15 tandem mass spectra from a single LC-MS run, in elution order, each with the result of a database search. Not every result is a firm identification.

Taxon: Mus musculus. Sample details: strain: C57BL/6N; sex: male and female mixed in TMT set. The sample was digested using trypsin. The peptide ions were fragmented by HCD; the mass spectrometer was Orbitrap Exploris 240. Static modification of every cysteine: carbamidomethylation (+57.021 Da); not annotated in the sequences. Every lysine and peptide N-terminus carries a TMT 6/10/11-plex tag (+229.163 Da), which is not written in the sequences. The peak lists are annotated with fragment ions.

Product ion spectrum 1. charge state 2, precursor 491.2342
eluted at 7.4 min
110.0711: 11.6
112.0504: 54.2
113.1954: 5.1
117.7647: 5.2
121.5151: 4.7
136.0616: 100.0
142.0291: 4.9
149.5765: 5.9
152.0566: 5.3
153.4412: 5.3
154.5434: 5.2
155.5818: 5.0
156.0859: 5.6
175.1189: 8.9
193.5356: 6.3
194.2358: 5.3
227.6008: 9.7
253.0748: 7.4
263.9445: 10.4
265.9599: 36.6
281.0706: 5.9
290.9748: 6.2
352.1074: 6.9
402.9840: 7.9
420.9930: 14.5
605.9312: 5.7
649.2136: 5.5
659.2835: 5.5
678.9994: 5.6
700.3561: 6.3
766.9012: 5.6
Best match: no peptide assigned

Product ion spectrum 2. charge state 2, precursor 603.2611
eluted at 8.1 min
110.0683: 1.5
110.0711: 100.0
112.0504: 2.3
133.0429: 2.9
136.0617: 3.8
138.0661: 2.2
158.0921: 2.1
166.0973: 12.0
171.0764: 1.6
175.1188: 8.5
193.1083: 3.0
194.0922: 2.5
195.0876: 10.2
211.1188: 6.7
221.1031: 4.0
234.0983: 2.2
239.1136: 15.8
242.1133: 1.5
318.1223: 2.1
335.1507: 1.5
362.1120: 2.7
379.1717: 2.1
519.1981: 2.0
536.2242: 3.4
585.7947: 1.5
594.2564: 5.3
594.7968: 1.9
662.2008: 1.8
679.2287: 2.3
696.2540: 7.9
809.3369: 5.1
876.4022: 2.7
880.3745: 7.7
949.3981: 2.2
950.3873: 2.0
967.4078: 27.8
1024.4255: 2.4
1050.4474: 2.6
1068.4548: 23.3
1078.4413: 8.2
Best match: unidentified

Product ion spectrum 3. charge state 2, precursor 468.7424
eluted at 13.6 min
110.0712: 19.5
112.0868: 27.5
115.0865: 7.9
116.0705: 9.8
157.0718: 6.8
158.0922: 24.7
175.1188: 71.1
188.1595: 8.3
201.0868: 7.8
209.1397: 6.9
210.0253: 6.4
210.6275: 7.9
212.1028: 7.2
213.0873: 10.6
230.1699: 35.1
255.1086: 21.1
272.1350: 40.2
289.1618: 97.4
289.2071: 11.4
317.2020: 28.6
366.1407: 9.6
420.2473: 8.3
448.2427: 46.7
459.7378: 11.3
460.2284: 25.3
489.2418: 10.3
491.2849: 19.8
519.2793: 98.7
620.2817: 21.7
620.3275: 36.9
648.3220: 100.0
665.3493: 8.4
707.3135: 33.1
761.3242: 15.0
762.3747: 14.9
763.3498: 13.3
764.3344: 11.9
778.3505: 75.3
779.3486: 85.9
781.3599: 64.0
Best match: no peptide assigned

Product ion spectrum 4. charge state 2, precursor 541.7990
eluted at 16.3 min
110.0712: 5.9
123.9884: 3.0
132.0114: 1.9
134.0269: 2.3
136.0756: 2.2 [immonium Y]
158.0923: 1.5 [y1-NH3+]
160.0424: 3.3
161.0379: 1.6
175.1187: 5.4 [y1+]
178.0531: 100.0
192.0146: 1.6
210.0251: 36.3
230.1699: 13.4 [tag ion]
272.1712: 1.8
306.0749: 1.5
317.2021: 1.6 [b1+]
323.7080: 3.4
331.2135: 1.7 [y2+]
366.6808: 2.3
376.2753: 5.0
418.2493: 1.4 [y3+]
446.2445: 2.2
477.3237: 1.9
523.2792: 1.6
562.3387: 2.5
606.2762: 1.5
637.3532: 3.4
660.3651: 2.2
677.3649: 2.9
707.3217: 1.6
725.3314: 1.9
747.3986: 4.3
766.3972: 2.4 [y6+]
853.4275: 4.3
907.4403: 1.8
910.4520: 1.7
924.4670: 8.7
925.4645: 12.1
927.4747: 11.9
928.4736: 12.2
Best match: SYNASRR
Posterior probability: 40%

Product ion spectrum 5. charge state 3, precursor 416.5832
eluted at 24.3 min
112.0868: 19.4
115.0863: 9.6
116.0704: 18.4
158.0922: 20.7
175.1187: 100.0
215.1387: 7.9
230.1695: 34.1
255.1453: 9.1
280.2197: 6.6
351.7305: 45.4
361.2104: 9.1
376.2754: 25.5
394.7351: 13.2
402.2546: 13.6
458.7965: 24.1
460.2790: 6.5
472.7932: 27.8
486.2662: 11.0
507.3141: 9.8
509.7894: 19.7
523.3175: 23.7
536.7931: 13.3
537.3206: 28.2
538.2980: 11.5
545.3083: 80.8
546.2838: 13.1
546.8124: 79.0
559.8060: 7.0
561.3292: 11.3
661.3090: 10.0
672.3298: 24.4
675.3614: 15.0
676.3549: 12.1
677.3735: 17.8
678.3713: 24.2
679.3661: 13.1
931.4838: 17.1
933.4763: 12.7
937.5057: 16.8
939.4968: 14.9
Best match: unidentified

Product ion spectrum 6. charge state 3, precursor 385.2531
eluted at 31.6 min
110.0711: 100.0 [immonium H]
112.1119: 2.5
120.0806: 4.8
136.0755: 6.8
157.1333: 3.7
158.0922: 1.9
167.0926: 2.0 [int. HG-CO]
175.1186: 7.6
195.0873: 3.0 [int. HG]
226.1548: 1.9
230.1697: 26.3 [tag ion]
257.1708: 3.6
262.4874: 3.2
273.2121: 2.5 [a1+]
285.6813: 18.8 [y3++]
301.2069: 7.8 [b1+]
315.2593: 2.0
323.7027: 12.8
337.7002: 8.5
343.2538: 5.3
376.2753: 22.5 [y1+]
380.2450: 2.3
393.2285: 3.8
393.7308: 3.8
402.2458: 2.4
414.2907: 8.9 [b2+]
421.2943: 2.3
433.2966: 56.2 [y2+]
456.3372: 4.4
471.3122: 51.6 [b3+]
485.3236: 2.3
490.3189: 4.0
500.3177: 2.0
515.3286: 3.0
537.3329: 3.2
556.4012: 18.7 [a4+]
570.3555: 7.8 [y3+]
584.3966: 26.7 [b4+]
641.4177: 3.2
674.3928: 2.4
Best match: ALGLHGK
Posterior probability: 85%
Calculated mass: 1152.7385 Da
Matched intensity: 77%

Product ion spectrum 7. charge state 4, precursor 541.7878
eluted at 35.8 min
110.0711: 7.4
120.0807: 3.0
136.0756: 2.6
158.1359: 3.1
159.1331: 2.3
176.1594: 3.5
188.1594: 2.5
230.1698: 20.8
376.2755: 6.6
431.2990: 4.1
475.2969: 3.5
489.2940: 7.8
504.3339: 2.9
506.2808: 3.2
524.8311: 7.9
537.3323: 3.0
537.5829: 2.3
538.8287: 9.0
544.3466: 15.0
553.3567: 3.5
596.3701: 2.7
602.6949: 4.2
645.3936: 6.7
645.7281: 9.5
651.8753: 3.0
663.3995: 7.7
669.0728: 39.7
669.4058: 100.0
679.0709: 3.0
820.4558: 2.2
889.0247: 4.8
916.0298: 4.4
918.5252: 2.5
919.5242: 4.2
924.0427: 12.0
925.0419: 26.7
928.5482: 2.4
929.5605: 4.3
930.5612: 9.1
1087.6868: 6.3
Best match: no peptide assigned

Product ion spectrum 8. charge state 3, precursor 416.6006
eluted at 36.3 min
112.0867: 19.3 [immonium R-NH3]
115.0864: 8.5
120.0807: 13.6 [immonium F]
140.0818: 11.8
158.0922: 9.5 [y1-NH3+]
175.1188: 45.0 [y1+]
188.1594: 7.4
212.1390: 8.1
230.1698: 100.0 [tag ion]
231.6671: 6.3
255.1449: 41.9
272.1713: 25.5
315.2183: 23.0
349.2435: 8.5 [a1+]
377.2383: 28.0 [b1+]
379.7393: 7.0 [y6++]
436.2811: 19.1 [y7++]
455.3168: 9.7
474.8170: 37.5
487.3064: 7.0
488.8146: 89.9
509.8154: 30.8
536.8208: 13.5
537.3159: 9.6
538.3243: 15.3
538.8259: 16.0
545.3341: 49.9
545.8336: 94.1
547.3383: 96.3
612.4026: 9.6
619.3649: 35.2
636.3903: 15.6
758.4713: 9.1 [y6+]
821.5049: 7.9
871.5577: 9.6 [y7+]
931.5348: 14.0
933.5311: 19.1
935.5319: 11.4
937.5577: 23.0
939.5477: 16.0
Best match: FLLARRSR
Posterior probability: 35%

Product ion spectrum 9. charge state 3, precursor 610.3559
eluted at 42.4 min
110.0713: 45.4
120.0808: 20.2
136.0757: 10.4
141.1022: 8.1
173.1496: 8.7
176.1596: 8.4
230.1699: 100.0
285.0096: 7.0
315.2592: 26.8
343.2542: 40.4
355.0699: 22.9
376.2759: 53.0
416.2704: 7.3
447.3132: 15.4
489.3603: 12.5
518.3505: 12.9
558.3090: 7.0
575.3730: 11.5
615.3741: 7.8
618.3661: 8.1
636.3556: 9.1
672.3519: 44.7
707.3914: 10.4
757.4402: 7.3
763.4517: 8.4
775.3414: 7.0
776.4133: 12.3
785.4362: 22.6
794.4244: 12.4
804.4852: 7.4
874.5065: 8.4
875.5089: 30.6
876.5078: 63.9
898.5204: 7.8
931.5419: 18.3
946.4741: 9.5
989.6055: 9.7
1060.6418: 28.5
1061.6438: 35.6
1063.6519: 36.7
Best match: unassigned

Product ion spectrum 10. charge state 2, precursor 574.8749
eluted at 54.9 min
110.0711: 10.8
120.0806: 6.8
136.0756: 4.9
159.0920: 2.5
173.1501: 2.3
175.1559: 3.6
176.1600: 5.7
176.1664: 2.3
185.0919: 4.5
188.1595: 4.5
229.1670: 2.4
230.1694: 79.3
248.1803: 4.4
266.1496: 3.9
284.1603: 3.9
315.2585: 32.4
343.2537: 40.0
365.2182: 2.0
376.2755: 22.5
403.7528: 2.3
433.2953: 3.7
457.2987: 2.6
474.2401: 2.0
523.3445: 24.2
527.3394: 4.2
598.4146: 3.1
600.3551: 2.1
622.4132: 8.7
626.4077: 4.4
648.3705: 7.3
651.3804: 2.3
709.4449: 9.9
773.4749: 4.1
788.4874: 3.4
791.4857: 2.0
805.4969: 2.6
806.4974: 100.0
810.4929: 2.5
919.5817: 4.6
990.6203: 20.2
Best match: none found

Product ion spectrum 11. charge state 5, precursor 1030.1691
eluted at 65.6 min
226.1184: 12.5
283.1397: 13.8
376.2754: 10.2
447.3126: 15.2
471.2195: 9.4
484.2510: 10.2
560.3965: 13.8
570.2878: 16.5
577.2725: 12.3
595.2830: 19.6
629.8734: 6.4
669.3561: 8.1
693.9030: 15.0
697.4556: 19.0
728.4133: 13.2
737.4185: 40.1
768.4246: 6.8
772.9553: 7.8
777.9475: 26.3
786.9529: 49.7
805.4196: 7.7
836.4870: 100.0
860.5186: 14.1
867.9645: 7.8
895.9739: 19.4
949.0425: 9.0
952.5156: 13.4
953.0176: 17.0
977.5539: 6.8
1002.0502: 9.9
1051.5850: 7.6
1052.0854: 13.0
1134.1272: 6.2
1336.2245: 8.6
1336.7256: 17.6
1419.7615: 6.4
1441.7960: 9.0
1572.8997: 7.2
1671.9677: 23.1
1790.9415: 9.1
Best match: unidentified

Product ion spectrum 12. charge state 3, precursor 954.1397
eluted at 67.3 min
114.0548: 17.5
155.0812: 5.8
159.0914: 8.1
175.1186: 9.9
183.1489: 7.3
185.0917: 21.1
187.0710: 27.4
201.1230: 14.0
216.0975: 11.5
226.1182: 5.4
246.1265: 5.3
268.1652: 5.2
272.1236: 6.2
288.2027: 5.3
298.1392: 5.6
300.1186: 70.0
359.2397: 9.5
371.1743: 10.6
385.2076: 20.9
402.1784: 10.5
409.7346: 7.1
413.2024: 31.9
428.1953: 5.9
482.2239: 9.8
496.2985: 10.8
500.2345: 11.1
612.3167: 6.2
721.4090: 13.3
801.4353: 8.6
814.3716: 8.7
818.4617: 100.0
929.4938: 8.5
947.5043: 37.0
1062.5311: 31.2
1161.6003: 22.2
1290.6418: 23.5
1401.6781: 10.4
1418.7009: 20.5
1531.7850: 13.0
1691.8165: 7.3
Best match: unknown

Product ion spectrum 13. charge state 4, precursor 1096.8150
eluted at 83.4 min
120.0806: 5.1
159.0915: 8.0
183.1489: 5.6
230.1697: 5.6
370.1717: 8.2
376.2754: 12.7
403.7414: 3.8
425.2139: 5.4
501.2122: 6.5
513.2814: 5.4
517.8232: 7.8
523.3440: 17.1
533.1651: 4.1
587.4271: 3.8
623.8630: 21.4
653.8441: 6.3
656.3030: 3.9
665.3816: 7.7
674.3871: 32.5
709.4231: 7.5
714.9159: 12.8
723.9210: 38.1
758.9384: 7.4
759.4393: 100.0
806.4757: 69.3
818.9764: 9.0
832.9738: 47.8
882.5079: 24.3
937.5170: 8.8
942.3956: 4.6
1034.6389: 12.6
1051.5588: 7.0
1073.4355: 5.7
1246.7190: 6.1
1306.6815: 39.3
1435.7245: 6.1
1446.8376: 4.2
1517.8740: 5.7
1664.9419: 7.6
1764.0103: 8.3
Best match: unassigned

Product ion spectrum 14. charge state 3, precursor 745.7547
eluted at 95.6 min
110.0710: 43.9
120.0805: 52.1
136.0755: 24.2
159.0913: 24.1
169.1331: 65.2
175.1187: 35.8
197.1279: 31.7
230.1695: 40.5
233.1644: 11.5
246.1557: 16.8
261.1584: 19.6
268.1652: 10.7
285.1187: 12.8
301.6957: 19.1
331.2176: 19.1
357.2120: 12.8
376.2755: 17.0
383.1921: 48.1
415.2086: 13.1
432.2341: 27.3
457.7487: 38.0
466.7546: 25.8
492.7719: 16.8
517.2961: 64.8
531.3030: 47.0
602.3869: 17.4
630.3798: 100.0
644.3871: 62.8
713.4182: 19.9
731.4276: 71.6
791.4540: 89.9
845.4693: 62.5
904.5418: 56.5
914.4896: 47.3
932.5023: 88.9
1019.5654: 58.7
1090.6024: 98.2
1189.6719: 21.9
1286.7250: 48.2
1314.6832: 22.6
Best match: unidentified

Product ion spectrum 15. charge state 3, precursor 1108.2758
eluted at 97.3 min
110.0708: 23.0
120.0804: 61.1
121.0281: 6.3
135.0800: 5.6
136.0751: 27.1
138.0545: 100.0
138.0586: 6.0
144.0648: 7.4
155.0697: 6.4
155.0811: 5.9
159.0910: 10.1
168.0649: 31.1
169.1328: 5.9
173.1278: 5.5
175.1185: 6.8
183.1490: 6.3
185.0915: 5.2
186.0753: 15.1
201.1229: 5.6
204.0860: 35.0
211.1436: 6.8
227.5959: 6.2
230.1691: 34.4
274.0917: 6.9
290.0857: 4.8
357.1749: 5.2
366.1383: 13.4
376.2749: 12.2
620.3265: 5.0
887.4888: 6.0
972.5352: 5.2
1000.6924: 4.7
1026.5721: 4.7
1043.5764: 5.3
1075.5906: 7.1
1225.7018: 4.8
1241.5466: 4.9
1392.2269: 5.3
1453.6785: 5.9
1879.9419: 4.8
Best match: no peptide assigned